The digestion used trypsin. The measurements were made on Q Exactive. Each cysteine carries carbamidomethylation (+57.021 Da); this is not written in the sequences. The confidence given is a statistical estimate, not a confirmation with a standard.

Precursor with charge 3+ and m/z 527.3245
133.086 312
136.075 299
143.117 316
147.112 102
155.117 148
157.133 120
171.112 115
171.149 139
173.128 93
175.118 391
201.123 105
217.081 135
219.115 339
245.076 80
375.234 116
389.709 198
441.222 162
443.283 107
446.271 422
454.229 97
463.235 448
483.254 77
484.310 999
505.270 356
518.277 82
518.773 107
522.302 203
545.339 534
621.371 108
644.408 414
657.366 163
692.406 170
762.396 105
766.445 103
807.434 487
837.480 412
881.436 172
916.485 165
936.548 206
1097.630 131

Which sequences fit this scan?
LAGLKPDAAVVVATVR (prob. 99%)

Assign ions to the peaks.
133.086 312 n/a
136.075 299 n/a
143.117 316 n/a
147.112 102 n/a
155.117 148 n/a
157.133 120 a2
171.112 115 n/a
171.149 139 n/a
173.128 93 n/a
175.118 391 y1
201.123 105 n/a
217.081 135 n/a
219.115 339 n/a
245.076 80 n/a
375.234 116 y3
389.709 198 n/a
441.222 162 n/a
443.283 107 y9 2+
446.271 422 y4
454.229 97 internal-PDAAV
463.235 448 n/a
483.254 77 n/a
484.310 999 n/a
505.270 356 n/a
518.277 82 n/a
518.773 107 n/a
522.302 203 n/a
545.339 534 y5
621.371 108 n/a
644.408 414 y6
657.366 163 n/a
692.406 170 n/a
762.396 105 n/a
766.445 103 b8
807.434 487 n/a
837.480 412 b9
881.436 172 n/a
916.485 165 n/a
936.548 206 b10
1097.630 131 y11

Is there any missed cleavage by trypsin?
Zero.

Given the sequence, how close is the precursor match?
The calculated value is m/z 527.3225, and the resulting error is +3.8 ppm.

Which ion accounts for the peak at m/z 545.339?
Assignment for m/z 545.339: y5, i.e. the last 5 residues (VATVR), charge 1+.

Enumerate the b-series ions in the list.
b8, b9 and b10.